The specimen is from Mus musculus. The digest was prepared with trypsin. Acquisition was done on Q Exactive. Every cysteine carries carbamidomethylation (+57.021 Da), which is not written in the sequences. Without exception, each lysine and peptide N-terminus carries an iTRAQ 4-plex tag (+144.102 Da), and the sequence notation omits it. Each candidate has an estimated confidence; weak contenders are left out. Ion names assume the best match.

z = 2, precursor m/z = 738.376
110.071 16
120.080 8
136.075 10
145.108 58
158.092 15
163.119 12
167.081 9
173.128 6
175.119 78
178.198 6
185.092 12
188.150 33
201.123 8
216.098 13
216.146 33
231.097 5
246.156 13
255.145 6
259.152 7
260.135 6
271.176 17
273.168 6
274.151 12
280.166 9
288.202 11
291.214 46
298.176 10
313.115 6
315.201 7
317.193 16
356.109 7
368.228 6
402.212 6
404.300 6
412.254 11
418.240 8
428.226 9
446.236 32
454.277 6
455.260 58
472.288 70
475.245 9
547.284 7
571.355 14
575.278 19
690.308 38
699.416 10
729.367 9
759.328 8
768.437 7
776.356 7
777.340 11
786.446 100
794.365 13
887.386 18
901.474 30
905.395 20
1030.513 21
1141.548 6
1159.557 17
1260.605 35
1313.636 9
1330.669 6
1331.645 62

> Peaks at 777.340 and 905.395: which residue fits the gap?
Gap of 128.055 observed, consistent with residue mass 128.059 for glutamine (Q).

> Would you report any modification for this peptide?
No modification to report.

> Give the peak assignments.
175.119 y1 +R; 288.202 y2 +I; 472.288 y4 +PS; 571.355 y5 +V; 699.416 y6 +Q; 786.446 y7 +S; 901.474 y8 +D; 1030.513 y9 +E; 1159.557 y10 +E; 1260.605 y11 +T; 216.146 b1 +A; 317.193 b2 +T; 446.236 b3 +E; 575.278 b4 +E; 690.308 b5 +D; 777.340 b6 +S; 905.395 b7 +Q; 158.092 y1-NH3; 271.176 y2-NH3; 454.277 y4-H2O; 455.260 y4-NH3; 768.437 y7-H2O; 1141.548 y10-H2O; 428.226 b3-H2O; 759.328 b6-H2O; 887.386 b7-H2O; 188.150 a1; 418.240 a3; 547.284 a4; 729.367 parent-H2O^2; 167.081 int PS-H2O; 173.128 int SI-CO; 185.092 int PS; 201.123 int SI; 216.098 int SQ; 231.097 int TE; 280.166 int PSI-H2O; 298.176 int PSI; 145.108 intact tag

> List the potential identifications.
ATEEDSQVPSIR
Certainty: 99%

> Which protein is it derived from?
Polypeptide N-acetylgalactosaminyltransferase 1 (Galnt1, O08912), residues 527 to 538.